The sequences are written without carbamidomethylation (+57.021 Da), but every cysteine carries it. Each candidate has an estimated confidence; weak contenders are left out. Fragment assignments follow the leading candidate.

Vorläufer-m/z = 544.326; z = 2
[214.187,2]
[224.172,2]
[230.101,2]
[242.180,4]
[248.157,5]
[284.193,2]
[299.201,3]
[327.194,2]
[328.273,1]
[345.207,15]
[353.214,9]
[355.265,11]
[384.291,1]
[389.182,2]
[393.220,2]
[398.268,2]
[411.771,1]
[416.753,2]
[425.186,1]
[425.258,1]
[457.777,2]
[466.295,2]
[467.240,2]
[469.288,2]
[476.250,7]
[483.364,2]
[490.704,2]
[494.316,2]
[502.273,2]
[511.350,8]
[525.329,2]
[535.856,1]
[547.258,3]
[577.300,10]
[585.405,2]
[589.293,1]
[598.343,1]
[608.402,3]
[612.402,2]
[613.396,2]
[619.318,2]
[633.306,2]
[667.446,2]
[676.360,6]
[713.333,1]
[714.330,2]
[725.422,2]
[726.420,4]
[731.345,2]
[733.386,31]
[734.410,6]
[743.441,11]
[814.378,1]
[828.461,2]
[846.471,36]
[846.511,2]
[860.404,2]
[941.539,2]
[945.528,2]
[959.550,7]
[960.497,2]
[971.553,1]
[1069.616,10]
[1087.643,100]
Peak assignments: y2 248.157, y3 345.207, y4 476.250, y5 577.300, y6 676.360, y7 733.386, y8 846.471, y9 959.550, b2 242.180, b3 355.265, b5 511.350, b6 612.402, b7 743.441, b9 941.539, y3-H2O 327.194, y8-H2O 828.461, b2-H2O 224.172, b7-H2O 725.422, b7-NH3 726.420, a2 214.187, a5 483.364, prec 1087.643, int. LIG 284.193, int. GVTM 389.182
Top candidate: KLIGVTMPTK
Confidence in the match: 99%
Modified residues: none
Calculated monoisotopic mass: 1086.6471 Da
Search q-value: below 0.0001
Order not fixed by the main ion series: none

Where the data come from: Enzyme: trypsin.